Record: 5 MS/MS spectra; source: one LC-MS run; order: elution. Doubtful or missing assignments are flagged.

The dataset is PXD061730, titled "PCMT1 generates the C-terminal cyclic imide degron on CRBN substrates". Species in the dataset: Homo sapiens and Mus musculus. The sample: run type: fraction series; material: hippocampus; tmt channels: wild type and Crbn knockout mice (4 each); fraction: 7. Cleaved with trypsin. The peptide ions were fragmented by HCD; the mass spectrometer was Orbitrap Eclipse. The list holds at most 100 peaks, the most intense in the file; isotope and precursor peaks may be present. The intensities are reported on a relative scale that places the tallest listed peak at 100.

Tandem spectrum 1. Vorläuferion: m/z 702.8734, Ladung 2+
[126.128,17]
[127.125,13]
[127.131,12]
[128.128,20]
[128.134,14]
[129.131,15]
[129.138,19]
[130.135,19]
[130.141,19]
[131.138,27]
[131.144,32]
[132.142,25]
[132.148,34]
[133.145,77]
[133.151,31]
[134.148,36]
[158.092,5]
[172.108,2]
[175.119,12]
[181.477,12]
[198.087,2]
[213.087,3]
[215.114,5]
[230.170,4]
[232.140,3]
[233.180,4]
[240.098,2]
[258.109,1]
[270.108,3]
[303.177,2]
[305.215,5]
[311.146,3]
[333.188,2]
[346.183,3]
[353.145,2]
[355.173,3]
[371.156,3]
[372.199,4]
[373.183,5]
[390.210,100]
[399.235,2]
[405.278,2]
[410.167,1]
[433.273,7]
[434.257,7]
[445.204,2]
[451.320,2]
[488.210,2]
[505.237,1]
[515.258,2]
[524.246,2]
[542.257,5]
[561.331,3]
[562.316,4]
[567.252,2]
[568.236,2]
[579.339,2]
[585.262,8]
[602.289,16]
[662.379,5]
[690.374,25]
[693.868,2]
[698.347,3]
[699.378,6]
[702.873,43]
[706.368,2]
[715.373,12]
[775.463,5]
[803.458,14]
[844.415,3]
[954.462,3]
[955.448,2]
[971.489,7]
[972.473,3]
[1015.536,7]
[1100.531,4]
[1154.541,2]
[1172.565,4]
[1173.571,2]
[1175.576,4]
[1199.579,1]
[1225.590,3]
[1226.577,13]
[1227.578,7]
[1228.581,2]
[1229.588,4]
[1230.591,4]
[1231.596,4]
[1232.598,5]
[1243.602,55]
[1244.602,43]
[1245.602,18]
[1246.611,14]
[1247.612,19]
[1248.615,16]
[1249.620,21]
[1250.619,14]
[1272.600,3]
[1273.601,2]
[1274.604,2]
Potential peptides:
- [TMTpro]-Q[Deamidated]QQLPDGTGR | 0.80
- [TMTpro]-QQQ[Deamidated]LPDGTGR | 0.10
- [TMTpro]-QQ[Deamidated]QLPDGTGR | 0.05
Fragment annotation (top candidate): 390.21 (y4), 133.15 (reporter ion), 702.87 (p(2+)), 134.15 (reporter ion), 132.15 (reporter ion), 131.14 (reporter ion), 133.15 (reporter ion), 131.14 (reporter ion), 690.37 (b3), 132.14 (reporter ion), 128.13 (reporter ion), 130.14 (reporter ion), 129.14 (reporter ion), 130.14 (reporter ion), 126.13 (reporter ion), 602.29 (y6), 129.13 (reporter ion), 128.13 (reporter ion), 803.46 (b4), 127.13 (reporter ion), 175.12 (y1), 127.13 (reporter ion), 715.37 (y7), 585.26 (y6-NH3), 1015.54 (b6), 971.49 (y9), 434.26 (b1), 158.09 (y1-NH3), 215.11 (y2-NH3), 662.38 (a3), 775.46 (a4), 373.18 (y4-NH3), 305.22 (whole tag), 562.32 (b2), 372.20 (y4-H2O), 371.16 (internal PDGT), 954.46 (y9-NH3), 232.14 (y2), 213.09 (internal PD), 698.35 (y7-NH3), 270.11 (internal PDG), 488.21 (y5-NH3), 333.19 (y3), 693.87 (p-H2O(2+)), 505.24 (y5)

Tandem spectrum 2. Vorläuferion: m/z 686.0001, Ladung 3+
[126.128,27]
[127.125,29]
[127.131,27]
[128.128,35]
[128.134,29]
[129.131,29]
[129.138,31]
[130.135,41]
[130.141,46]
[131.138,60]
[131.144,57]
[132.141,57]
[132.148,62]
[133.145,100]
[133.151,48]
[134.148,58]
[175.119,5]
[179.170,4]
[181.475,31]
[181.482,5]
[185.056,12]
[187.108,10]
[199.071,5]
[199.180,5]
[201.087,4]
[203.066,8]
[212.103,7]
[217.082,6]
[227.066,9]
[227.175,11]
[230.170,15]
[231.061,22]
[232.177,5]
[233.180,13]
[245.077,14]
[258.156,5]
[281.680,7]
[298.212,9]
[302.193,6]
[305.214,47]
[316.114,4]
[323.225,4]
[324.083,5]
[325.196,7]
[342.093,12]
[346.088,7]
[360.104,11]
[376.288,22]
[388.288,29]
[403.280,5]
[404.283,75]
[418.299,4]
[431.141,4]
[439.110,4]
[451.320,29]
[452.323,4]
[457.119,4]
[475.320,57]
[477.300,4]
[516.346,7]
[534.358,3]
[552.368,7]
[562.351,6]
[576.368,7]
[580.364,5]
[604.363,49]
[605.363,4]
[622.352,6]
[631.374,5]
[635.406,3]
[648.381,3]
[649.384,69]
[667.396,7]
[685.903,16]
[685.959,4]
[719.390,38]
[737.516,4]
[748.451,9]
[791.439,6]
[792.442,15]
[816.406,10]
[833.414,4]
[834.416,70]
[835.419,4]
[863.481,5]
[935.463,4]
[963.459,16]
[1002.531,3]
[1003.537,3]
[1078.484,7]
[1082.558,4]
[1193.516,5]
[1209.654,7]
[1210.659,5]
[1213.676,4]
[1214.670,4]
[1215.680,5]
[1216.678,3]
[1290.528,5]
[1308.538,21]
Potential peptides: not identified

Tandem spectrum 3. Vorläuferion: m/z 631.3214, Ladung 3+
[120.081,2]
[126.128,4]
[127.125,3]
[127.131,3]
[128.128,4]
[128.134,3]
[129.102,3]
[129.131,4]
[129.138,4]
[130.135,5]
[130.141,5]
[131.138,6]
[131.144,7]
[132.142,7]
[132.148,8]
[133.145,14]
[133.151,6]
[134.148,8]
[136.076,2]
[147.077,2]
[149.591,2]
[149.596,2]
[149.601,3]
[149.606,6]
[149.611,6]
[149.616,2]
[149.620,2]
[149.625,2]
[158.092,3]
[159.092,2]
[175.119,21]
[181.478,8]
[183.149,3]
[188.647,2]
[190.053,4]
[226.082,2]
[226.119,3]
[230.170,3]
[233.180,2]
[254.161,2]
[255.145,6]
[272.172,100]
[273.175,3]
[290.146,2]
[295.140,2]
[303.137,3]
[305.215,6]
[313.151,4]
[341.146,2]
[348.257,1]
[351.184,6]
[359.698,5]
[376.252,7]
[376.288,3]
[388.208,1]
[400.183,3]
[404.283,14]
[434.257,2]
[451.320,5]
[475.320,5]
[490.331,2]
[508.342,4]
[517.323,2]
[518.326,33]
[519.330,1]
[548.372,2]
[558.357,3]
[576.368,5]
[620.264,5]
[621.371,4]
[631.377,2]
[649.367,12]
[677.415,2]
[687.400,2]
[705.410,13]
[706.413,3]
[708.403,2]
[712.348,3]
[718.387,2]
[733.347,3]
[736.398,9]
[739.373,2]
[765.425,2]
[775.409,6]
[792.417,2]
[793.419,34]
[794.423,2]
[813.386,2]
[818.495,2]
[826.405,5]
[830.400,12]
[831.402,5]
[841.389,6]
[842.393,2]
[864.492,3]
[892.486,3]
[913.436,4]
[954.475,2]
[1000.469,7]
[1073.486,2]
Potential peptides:
- [TMTpro]-VNMSGVSSSN[Ammonia-loss]GVVDPR | 0.65
Fragment annotation: 272.17 (y2), 793.42 (b5), 518.33 (b2), 175.12 (y1), 133.15 (reporter ion), 404.28 (b1), 649.37 (b3), 736.40 (b4), 132.15 (reporter ion), 134.15 (reporter ion), 131.14 (reporter ion), 1000.47 (y10), 132.14 (reporter ion), 131.14 (reporter ion), 255.15 (y2-NH3), 133.15 (reporter ion), 775.41 (b5-H2O), 305.22 (whole tag), 130.14 (reporter ion), 130.14 (reporter ion), 826.41 (y8), 128.13 (reporter ion), 913.44 (y9), 129.13 (reporter ion), 126.13 (reporter ion), 621.37 (a3), 129.14 (reporter ion), 127.13 (reporter ion), 128.13 (reporter ion), 376.29 (a1), 892.49 (b6), 127.13 (reporter ion), 864.49 (a6), 273.18 (y2 M+1), 158.09 (y1-NH3), 254.16 (y2-H2O), 794.42 (b5 M+1), 708.40 (a4), 341.15 (internal SN[Ammonia-loss]GV), 490.33 (a2), 718.39 (b4-H2O), 765.43 (a5), 739.37 (y7), 519.33 (b2 M+1)

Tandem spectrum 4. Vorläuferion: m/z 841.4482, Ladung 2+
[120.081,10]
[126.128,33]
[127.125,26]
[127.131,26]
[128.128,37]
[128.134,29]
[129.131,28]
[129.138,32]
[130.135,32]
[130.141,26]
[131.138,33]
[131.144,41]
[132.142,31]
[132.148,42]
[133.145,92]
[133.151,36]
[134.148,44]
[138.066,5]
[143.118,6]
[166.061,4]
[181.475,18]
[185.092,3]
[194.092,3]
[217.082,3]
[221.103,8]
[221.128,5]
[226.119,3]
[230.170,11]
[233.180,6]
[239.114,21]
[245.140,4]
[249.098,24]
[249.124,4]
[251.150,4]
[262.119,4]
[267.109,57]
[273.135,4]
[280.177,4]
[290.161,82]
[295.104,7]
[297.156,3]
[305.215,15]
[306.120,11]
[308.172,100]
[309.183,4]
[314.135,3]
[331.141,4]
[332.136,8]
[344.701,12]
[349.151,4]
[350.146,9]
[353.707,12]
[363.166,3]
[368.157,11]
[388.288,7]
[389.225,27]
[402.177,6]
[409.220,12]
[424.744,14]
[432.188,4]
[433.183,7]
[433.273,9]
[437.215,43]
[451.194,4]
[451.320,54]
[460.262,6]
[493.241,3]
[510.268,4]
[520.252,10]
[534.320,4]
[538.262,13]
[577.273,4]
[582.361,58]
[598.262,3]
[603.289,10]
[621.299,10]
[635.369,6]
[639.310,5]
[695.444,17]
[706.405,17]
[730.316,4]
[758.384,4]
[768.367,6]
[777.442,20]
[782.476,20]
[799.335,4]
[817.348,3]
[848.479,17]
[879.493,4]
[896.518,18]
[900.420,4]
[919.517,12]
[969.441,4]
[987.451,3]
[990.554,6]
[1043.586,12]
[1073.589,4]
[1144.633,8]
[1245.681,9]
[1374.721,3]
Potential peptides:
- GIHETTFNSIMK[TMTpro] | 0.99
Formula: C68[13C]7H121N17[15N]2O22S
Mass error: -0.7 ppm
Cleavages seen: 9 of 11
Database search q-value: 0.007
Fragment annotation: 308.17 (b3), 133.15 (reporter ion), 290.16 (b3-H2O), 582.36 (y2), 267.11 (internal HE), 451.32 (y1), 134.15 (reporter ion), 437.22 (b4), 132.15 (reporter ion), 131.14 (reporter ion), 128.13 (reporter ion), 133.15 (reporter ion), 131.14 (reporter ion), 126.13 (reporter ion), 129.14 (reporter ion), 130.14 (reporter ion), 132.14 (reporter ion), 128.13 (reporter ion), 129.13 (reporter ion), 127.13 (reporter ion), 130.14 (reporter ion), 127.13 (reporter ion), 249.10 (internal HE-H2O), 239.11 (internal HE-CO), 782.48 (y4), 896.52 (y5), 695.44 (y3), 305.22 (whole tag), 538.26 (b5), 409.22 (a4), 1043.59 (y6), 368.16 (internal HET), 621.30 (b6-H2O), 120.08 (F immonium), 520.25 (b5-H2O), 1245.68 (y8), 350.15 (internal HET-H2O), 1144.63 (y7), 143.12 (a2), 768.37 (b7-H2O), 221.13 (internal TF-CO), 639.31 (b6), 280.18 (a3), 262.12 (internal FN), 879.49 (y5-NH3), 331.14 (internal FNS-H2O), 349.15 (internal FNS), 900.42 (b8), 251.15 (internal IH), 969.44 (b9-H2O), 249.12 (internal TF), 510.27 (a5), 1374.72 (y9), 363.17 (internal TFN), 987.45 (b9)

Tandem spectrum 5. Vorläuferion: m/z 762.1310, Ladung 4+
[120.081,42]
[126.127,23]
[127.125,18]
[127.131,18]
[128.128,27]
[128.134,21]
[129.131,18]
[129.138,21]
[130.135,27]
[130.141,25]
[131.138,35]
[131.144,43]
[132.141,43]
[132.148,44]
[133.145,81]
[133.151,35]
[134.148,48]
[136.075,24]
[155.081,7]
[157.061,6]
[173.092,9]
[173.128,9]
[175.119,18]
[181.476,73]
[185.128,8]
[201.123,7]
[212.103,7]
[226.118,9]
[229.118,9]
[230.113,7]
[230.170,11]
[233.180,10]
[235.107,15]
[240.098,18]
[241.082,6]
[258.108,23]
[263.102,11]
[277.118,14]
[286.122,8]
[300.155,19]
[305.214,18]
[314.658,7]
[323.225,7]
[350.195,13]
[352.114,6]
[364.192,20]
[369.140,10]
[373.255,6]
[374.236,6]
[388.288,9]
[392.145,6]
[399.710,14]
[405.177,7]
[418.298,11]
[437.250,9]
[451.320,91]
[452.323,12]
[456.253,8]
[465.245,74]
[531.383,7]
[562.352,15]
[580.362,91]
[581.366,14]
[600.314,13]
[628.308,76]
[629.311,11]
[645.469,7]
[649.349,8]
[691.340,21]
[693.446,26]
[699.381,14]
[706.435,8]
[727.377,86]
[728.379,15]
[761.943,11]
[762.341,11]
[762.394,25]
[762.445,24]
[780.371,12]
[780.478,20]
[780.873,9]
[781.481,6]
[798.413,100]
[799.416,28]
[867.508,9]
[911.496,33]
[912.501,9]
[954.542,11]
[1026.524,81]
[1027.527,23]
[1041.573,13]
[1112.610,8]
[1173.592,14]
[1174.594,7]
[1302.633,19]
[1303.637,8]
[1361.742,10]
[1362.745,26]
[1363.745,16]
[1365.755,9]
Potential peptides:
- [TMTpro]-C[Carbamidomethyl]YVALDFEQEMATAASSSSLEK[TMTpro] | 0.99
Formula: C119[13C]14H211N27[15N]4O45S2
Mass error: -0.6 ppm
Cleavages seen: 16 of 21
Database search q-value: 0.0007
Fragment annotation: 798.41 (b4), 451.32 (y1), 580.36 (y2), 727.38 (b3), 1026.52 (b6), 133.15 (reporter ion), 628.31 (b2), 465.25 (b1), 134.15 (reporter ion), 132.15 (reporter ion), 132.14 (reporter ion), 131.14 (reporter ion), 120.08 (F immonium), 133.15 (reporter ion), 131.14 (reporter ion), 911.50 (b5), 799.42 (b4 M+1), 128.13 (reporter ion), 130.14 (reporter ion), 693.45 (y3), 130.14 (reporter ion), 136.08 (Y immonium), 258.11 (internal EQ), 1027.53 (b6 M+1), 126.13 (reporter ion), 128.13 (reporter ion), 129.14 (reporter ion), 780.48 (y4), 300.16 (internal ALD), 1302.63 (b8), 129.13 (reporter ion), 127.13 (reporter ion), 127.13 (reporter ion), 305.21 (whole tag), 240.10 (internal EQ-H2O), 562.35 (y2-H2O), 728.38 (b3 M+1), 235.11 (internal DF-CO), 699.38 (a3), 1173.59 (b7), 277.12 (internal FE), 581.37 (y2 M+1), 600.31 (a2), 1041.57 (y7), 452.32 (y1 M+1), 629.31 (b2 M+1), 954.54 (y6), 263.10 (internal DF), 229.12 (internal LD), 173.13 (internal SL-CO), 437.25 (a1), 867.51 (y5), 912.50 (b5 M+1), 173.09 (internal AT), 1303.64 (b8 M+1), 1112.61 (y8), 185.13 (internal AL), 405.18 (internal FEQ), 1174.59 (b7 M+1), 230.11 (internal AAS), 201.12 (internal SL), 155.08 (internal AT-H2O), 212.10 (internal AAS-H2O), 392.15 (internal DFE), 781.48 (y4 M+1)